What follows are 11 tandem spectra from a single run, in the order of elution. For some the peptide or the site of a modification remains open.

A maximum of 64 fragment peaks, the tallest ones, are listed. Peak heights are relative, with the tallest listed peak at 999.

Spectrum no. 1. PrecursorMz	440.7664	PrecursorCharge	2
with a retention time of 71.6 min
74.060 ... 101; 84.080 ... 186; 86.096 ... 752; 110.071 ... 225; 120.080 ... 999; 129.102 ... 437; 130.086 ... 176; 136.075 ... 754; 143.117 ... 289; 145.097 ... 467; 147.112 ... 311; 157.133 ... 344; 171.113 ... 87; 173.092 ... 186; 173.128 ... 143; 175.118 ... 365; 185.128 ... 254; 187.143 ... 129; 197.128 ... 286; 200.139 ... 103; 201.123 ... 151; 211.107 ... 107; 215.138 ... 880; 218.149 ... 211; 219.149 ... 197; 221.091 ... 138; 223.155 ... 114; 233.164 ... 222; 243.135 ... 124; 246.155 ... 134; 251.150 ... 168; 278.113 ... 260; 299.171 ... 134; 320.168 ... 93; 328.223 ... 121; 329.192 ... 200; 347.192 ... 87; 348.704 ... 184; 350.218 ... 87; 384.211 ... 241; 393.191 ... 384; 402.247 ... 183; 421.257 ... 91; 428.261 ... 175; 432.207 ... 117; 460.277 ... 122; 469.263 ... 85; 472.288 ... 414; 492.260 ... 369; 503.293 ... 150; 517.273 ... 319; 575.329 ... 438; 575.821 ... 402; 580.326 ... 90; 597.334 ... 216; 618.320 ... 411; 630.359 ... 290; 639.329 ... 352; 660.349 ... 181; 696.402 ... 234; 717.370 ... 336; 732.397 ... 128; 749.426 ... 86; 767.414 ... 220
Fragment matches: 147.112 y1 +K, 218.149 y2 +A, 460.277 y4 +EI, 597.334 y5 +H, 299.171 y5^2, 421.257 b3 +K[+42.0106]LH, 129.102 y1-18, 130.086 y1-17, 200.139 y2-18, 201.123 y2-17, 143.117 a1, 84.080 imm. K-17, 86.096 imm. L/I, 110.071 imm. H
Matches:
1. K[+42.0106]LHEIAK (0.40)
2. [+42.0106]-KLHEIAK (0.30)

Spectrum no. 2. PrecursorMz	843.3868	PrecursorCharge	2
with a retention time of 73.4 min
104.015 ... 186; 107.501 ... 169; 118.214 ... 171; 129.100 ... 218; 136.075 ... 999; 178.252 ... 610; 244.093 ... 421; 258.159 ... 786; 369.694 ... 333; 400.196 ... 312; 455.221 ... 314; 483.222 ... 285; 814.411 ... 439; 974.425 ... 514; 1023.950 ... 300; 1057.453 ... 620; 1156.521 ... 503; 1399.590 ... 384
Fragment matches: 1057.453 y9, 1156.521 y10 +V, 1399.590 y12 +NE, 400.196 b3 +WVN, 258.159 a2, 244.093 int(NE), 136.075 imm. Y
Matches:
1. WVNEVNEGSVSC[+71.0371]YK isolated at M+1 (0.65)

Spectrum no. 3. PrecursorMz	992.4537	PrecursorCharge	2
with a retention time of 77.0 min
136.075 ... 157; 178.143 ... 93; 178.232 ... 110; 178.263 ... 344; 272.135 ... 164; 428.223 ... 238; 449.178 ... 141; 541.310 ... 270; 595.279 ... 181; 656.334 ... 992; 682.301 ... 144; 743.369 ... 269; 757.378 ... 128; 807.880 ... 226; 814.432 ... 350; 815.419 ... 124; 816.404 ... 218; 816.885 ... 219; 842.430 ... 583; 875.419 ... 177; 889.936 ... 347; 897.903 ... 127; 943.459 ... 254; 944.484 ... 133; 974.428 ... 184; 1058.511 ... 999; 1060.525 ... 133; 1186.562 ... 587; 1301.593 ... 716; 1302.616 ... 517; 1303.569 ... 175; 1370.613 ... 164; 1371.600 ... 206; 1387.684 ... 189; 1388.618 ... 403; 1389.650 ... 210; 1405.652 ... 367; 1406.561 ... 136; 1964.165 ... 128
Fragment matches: no assignments
Matches: no confident match

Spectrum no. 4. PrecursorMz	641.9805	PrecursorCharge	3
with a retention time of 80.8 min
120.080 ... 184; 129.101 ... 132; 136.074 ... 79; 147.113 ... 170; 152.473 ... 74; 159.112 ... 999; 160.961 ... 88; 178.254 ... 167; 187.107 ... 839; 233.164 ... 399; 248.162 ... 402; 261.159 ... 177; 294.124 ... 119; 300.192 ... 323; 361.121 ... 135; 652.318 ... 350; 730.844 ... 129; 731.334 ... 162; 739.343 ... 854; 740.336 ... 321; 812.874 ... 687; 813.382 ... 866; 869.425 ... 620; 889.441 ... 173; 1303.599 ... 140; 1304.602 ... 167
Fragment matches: 147.113 y1 +K, 248.162 y2 +T, 889.441 y7, 652.318 y11^2, 739.343 y12^2 +C[+71.0371], 812.874 y13^2 +F, 869.425 y14^2 +L, 187.107 b2 +SV, 300.192 b3 +L, 129.101 y1-18, 159.112 a2, 233.164 int(LF-28), 261.159 int(LF), 361.121 int(C[+71.0371]GE), 120.080 imm. F, 813.382 y13^2 isotope
Matches:
1. SVLFC[+71.0371]GEIDHFKNDTK (0.90)

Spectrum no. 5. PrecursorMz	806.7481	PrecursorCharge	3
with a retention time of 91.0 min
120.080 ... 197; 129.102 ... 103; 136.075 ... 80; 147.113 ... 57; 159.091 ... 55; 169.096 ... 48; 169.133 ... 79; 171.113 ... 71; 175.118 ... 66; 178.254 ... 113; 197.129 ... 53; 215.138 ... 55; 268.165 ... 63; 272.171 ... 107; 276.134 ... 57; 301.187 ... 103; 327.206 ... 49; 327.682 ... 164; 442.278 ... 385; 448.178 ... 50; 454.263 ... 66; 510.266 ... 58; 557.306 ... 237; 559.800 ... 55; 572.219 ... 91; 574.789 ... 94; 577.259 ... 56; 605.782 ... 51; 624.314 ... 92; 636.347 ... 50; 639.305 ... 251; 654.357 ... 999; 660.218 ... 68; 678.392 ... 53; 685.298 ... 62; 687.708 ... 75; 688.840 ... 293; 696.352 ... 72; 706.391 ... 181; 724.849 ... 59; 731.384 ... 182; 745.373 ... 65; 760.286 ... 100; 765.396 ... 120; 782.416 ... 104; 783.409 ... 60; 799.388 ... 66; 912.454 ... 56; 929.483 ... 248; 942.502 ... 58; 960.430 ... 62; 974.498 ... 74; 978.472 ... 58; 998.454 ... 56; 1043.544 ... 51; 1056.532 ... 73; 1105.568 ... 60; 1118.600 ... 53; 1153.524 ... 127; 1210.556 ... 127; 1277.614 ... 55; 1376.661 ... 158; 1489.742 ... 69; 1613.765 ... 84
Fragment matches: 175.118 y1 +R, 272.171 y2 +P, 442.278 y4 +GI, 557.306 y5 +N[+0.9840], 654.357 y6 +P, 327.682 y6^2, 782.416 y7 +Q, 929.483 y8 +F, 1613.765 y14, 197.129 b2 +VP, 268.165 b3 +A, 706.391 b7, 1118.600 b11, 559.800 b11^2, 624.314 b12^2 +E, 1376.661 b13 +E, 688.840 b13^2, 1489.742 b14 +L, 745.373 b14^2, 765.396 y7-17, 912.454 y8-17, 169.133 a2, 678.392 a7, 169.096 int(PA), 171.113 int(GI), 215.138 int(IT), 276.134 int(FQ), 572.219 int(PTDEE), 685.298 int(PTDEEL), 120.080 imm. F
Matches:
1. VPAITSHVPTDEELFQPN[+0.9840]GIPR (0.99)

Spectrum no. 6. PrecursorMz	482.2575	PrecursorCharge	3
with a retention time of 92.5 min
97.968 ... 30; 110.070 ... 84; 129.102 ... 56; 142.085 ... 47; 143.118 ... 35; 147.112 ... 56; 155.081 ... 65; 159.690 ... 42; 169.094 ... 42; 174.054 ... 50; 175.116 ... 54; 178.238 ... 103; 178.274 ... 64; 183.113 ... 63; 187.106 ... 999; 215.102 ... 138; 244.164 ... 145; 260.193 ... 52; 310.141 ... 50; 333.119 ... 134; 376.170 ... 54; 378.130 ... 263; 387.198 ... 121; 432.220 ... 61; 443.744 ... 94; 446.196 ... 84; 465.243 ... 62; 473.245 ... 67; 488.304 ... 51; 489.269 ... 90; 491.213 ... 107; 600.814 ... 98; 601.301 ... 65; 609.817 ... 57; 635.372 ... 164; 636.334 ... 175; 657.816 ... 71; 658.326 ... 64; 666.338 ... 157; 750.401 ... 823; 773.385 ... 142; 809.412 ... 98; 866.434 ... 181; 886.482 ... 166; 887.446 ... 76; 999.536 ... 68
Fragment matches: 147.112 y1 +K, 244.164 y2 +P, 489.269 y5 +GTS, 636.334 y6 +F, 773.385 y7 +H, 387.198 y7^2, 886.482 y8 +L, 443.744 y8^2, 666.338 y11^2 +NW[+31.9898]I, 446.196 b3 +LNW[+31.9898], 601.301 b10^2, 129.102 y1-18, 600.814 y10-17^2, 657.816 y11-17^2, 110.070 imm. H
Matches:
1. LNW[+31.9898]ILHFGTSPK (0.85)

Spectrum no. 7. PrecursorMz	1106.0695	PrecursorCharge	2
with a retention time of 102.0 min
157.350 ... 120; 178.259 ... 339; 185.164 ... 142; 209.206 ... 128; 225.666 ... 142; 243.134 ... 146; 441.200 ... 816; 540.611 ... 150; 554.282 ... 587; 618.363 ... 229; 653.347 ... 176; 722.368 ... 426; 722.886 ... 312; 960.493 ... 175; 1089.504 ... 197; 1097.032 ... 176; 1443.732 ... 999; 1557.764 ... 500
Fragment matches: 441.200 b4, 554.282 b5 +L, 1097.032 parent-17^2
Matches:
1. DLPDLC[+71.0371]YLAKENSNFRLK isolated at M+1 (0.60)

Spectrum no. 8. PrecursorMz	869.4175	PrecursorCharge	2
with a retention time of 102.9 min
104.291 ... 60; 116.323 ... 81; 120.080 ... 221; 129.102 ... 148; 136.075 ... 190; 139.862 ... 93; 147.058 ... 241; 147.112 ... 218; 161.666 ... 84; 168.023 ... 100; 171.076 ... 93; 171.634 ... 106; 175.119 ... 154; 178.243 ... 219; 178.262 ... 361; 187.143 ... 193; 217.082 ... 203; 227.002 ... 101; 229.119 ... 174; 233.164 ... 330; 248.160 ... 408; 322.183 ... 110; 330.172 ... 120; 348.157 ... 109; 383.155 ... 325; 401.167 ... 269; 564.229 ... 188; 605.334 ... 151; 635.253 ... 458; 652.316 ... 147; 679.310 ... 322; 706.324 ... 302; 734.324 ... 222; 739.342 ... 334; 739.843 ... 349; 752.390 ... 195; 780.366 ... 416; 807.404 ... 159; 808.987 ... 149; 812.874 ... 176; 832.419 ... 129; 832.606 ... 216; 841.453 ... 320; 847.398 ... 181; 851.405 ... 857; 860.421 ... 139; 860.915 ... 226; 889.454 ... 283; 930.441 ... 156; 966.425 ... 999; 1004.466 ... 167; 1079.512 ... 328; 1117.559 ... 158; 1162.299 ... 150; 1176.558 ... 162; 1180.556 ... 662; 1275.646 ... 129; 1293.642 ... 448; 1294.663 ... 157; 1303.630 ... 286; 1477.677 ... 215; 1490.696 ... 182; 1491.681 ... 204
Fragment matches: 147.112 y1 +K, 248.160 y2 +T, 605.334 y5 +KND, 752.390 y6 +F, 889.454 y7 +H, 1004.466 y8 +D, 1117.559 y9 +I, 1303.630 y11 +GE, 652.316 y11^2, 1477.677 y12 +C[+71.0371], 739.342 y12^2, 812.874 y13^2 +F, 1490.696 b12, 129.102 y1-18, 679.310 b11-18^2, 233.164 a2, 860.421 parent-18^2, 860.915 parent-17^2, 120.080 imm. F, 739.843 y12^2 isotope
Matches:
1. LFC[+71.0371]GEIDHFKNDTK (0.90)

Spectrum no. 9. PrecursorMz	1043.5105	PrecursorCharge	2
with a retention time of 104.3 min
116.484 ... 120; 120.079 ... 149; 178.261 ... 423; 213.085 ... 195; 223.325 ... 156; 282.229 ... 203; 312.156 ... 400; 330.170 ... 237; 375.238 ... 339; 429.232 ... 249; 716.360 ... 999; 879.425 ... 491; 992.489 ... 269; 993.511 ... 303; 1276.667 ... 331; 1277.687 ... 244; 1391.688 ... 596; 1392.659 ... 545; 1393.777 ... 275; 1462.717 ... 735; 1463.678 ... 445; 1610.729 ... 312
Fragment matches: 375.238 y3 +ISR, 716.360 y6 +PED, 879.425 y7 +Y, 992.489 y8 +L, 1276.667 y11 +GNI, 1391.688 y12 +N[+0.9840], 1462.717 y13 +A, 330.170 b3 +ETV, 213.085 b2-18, 312.156 b3-18, 120.079 imm. F
Matches:
1. ETVFFAN[+0.9840]GNILYPEDISR (0.90)

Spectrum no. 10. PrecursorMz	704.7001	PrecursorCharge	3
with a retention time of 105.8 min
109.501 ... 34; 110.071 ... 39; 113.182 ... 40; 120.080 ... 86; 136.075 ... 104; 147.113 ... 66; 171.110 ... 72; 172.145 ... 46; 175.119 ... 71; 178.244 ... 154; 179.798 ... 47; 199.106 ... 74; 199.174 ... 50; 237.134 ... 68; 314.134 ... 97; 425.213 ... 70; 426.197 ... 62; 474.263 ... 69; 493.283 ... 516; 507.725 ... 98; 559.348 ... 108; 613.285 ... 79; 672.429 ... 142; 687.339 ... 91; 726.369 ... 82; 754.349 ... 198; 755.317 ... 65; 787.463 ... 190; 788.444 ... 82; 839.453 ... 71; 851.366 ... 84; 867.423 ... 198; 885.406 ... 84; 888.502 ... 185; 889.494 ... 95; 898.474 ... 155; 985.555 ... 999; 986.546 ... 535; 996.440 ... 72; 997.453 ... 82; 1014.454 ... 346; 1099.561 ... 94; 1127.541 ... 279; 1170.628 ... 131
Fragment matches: 147.113 y1 +K, 559.348 y5, 672.429 y6 +L, 787.463 y7 +D, 888.502 y8 +T, 985.555 y9 +P, 493.283 y9^2, 885.406 b8, 1014.454 b9 +E, 507.725 b9^2, 1127.541 b10 +L, 996.440 b9-18, 199.106 int(PT), 314.134 int(PTD), 613.285 int(PTDLGE), 110.071 imm. H, 136.075 imm. Y
Matches:
1. YPHN[+0.9840]GLTTELPTDLGELLK (0.80)

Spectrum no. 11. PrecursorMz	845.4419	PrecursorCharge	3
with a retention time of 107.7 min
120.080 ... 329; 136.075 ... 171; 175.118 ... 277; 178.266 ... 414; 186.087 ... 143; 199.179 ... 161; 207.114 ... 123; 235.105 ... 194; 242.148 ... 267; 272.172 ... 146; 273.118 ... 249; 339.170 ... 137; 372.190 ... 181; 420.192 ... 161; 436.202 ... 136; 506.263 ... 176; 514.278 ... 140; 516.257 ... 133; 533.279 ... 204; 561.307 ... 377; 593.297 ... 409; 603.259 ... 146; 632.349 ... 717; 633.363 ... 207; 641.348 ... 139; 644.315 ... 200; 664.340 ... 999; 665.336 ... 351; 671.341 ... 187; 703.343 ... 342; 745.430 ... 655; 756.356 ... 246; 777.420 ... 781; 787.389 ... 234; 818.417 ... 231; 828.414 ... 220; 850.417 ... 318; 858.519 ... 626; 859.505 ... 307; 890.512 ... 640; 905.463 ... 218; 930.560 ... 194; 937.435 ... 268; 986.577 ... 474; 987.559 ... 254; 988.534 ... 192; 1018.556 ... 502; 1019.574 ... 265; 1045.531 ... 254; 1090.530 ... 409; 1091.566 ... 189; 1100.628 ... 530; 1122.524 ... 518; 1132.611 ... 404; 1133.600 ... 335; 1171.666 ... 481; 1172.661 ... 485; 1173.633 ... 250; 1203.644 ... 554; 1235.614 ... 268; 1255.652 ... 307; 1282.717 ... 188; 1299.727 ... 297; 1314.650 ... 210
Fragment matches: 175.118 y1 +R, 561.307 y4 +SLW, 632.349 y5 +A, 745.430 y6 +I, 858.519 y7 +L, 986.577 y9 +GA, 1100.628 y10 +N, 1171.666 y11 +A, 1299.727 y12 +Q, 372.190 b3 +KQD, 703.343 b5 +W[+31.9898]I, 850.417 b6 +F, 937.435 b7 +S, 1122.524 b9 +GQ, 1235.614 b10 +L, 641.348 y12-18^2, 120.080 b2-18^2, 242.148 int(GAL), 273.118 int(SGQ), 420.192 int(FSGQ), 1172.661 y11 isotope
Matches:
1. KQDW[+31.9898]IFSGQLQANGALIASLWR (0.85)

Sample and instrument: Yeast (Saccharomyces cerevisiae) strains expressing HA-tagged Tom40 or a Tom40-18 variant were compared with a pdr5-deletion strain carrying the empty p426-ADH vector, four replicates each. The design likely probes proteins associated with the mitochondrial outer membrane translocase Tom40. Conditions of this sample: organism: Saccharomyces cerevisiae. Proteolysis was carried out with trypsin. Fragmented by HCD.